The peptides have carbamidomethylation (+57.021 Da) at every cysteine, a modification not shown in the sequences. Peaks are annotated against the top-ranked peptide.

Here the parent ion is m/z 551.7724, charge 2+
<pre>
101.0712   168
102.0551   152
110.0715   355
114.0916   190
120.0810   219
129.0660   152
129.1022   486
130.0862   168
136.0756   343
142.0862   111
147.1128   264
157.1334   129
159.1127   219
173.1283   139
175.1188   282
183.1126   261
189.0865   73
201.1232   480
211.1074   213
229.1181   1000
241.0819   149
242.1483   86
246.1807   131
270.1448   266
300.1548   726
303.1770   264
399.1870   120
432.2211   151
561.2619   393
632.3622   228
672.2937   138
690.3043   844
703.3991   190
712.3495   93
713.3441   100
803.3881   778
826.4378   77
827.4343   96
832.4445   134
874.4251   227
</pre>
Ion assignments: {"y1": 175.1188, "y2": 303.1770, "y3": 432.2211, "y4": 561.2619, "y5": 690.3043, "y6": 803.3881, "y7": 874.4251, "b2": 229.1181, "b3": 300.1548, "y5-H2O": 672.2937, "b2-H2O": 211.1074, "a2": 201.1232, "imm. Q": 101.0712, "imm. E": 102.0551}
Best hit: [Formyl]-SLALEEEQR
Reliability: 70%
Other possibilities: S[Formyl]LALEEEQR 15%
Protein match: Protein-cysteine N-palmitoyltransferase HHAT-like protein (Hhatl, Q9D1G3); Protein's organism: Mus musculus; Measured neutral mass: 1101.530 Da

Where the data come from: organism=Mus musculus. Experimental condition: genotype: wild type; material: heart; extract: integral membrane fraction (carbonate-extracted); time: adult. Peptides were generated by digestion with trypsin.